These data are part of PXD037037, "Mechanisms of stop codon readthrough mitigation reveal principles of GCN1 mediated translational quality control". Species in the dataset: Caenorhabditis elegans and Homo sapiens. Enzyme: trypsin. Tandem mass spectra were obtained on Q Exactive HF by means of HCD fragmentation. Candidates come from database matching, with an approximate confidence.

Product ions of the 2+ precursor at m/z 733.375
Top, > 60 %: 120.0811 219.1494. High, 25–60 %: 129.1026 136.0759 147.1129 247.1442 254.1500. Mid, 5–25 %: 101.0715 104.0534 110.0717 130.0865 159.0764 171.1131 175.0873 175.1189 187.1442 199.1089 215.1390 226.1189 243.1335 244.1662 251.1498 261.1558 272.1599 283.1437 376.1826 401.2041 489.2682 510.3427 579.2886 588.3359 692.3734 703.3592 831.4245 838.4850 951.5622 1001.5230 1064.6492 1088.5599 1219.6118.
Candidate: FVMSGIQDVLDNK
How sure: 0.99
PTMs: none
Elemental formula: C64H104N16O21S
Calculated mass: 1464.7283 Da
Share of listed intensity explained: 59%
Cleavages seen: 10 of 12
Taxon: Caenorhabditis elegans
Observed mass: 1464.735 Da
Fragment annotation: imm(F) = 120.08; a2 = 219.15; b2 = 247.14; y1 = 147.11; y1-H2O = 129.10; y2 = 261.16; y10 = 1088.56; y1-NH3 = 130.09; y4 = 489.27; imm(M) = 104.05; internal GI = 171.11; y3 = 376.18; y7 = 831.42; y5 = 588.34; y6 = 703.36; imm(Q) = 101.07; y9 = 1001.52
Probably co-isolated: GTIEILNDVHLIK [z=2] - b2 = 159.08; b3 = 272.16; b4 = 401.20; y4 = 510.34; y8 = 951.56; y9 = 1064.65